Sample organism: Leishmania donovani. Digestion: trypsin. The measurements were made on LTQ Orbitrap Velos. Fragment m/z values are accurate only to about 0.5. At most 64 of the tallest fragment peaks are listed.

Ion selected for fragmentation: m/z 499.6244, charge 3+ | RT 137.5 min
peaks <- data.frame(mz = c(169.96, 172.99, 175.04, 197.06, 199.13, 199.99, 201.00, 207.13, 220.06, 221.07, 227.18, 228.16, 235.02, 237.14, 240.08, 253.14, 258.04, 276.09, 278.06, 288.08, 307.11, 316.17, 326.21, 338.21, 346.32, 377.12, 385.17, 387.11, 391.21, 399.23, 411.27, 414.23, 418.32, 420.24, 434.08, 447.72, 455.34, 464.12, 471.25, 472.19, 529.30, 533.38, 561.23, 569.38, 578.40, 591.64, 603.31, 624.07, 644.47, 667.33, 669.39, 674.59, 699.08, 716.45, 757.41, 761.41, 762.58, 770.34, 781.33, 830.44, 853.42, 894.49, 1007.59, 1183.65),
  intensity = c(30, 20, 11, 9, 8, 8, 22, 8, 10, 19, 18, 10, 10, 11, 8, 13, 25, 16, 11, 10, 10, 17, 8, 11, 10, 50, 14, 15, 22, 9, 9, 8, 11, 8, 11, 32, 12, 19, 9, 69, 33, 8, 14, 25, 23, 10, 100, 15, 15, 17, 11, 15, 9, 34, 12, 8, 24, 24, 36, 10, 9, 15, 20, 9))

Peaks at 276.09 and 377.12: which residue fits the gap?
Delta = 101.03; match: threonine (T) (residue mass 101.05).

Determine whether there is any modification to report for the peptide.
None.

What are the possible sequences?
VHPGIYNLLLTEK
Assignment confidence: confident, 99%
Also possible: none in contention

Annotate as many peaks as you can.
603.31 = y(5)+, 377.12 = y(3)+, 781.33 = b(7)+, 716.45 = y(6)+, 447.72 = b(8)++, 391.21 = b(4)+ or b(7)++, 1007.59 = b(9)+, 667.33 = b(6)+, 316.17 = b(3)-H2O+, 276.09 = y(2)+, 894.49 = b(8)+, 237.14 = b(2)+, 830.44 = y(7)+

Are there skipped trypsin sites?
Missed sites: 0.